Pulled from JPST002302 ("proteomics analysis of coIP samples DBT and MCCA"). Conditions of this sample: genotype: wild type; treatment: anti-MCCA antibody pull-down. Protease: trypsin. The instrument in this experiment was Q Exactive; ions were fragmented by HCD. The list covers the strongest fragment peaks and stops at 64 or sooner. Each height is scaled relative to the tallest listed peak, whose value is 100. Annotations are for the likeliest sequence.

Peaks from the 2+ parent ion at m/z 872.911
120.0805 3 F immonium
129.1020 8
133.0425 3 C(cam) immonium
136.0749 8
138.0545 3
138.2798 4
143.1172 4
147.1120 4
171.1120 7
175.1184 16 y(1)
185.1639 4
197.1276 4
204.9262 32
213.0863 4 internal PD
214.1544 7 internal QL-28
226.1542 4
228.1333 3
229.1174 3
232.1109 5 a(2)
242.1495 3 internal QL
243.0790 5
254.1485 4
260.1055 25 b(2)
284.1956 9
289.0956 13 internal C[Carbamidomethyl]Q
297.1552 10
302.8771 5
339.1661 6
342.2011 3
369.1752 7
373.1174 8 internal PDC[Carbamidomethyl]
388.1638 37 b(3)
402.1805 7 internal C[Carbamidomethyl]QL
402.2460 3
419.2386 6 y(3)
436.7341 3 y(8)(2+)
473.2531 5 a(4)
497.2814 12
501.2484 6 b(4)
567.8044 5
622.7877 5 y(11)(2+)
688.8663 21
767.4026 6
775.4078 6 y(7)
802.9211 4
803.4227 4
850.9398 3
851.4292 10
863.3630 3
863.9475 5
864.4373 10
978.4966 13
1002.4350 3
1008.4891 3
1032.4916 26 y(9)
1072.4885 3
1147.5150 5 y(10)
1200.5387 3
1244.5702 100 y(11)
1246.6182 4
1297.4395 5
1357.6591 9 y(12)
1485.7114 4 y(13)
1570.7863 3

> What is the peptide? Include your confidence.
VC[Carbamidomethyl]QLPDC[Carbamidomethyl]PPGTTPFR
P(correct): 99%

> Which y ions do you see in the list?
y1, y3, y7, y8, y9, y10, y11, y12 and y13.

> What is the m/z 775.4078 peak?
For m/z 775.4078, the assignment is y(7): the last 7 residues (PGTTPFR), charge 1+.

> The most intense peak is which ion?
Peak m/z 1244.5702 -> y(11): the last 11 residues (PDCPPGTTPFR), charge 1+.